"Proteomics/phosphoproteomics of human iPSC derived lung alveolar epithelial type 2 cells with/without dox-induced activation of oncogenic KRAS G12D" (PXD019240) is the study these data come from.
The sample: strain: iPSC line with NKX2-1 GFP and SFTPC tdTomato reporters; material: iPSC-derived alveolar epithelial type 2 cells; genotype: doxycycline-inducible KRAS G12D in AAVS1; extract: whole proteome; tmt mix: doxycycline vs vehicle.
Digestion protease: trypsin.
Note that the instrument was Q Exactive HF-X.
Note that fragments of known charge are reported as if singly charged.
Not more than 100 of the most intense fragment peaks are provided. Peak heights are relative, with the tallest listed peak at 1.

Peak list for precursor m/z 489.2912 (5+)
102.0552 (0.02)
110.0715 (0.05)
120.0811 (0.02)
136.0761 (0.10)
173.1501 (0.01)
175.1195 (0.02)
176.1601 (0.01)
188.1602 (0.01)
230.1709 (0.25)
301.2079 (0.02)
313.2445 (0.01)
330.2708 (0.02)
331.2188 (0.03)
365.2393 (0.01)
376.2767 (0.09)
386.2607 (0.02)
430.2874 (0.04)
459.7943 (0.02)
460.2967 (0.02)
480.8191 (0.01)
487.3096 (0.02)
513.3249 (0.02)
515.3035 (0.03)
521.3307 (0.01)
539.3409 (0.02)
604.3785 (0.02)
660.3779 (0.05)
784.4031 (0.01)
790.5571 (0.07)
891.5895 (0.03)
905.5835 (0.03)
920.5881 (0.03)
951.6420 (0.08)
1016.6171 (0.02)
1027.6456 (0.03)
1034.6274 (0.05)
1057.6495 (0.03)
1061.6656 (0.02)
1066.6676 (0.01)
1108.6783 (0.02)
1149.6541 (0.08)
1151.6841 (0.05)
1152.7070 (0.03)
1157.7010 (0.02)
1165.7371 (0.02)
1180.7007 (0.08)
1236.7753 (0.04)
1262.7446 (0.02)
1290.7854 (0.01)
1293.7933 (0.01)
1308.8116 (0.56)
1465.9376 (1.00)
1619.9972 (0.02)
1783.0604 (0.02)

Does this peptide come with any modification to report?
Yes, specifically a TMT 6/10/11-plex tag on the N-terminus, a TMT 6/10/11-plex tag on K6, a TMT 6/10/11-plex tag on K12 and a TMT 6/10/11-plex tag on K13.

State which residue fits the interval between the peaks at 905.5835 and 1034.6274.
The residue matching the gap of 129.0439 is glutamate (E), residue mass 129.0426.

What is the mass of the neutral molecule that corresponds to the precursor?
That works out to 2441.420 Da: (m/z − 1.00728) × 5.

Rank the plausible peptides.
(tmt)-TVTEYK(tmt)IDEDGK(tmt)K(tmt), 99%

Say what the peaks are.
tag ion at 230.1709, imm Y at 136.0761, y1 at 376.2767, b6 at 1180.7007, y6 at 1149.6541, y3 at 790.5571, y5 at 1034.6274, b4 at 660.3779, b2 at 430.2874, y4 at 905.5835, b1 at 331.2188, a6 at 1152.7070, y7 at 1262.7446, b3-H2O at 513.3249, y8 at 1619.9972, imm E at 102.0552, y9 at 1783.0604, y5-H2O at 1016.6171, b7 at 1293.7933

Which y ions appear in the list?
y1, y3, y4, y5, y6, y7, y8 and y9.

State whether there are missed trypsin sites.
Cleavage was missed after K6 and K12, for a total of 2.

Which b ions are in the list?
b1, b2, b4, b6 and b7.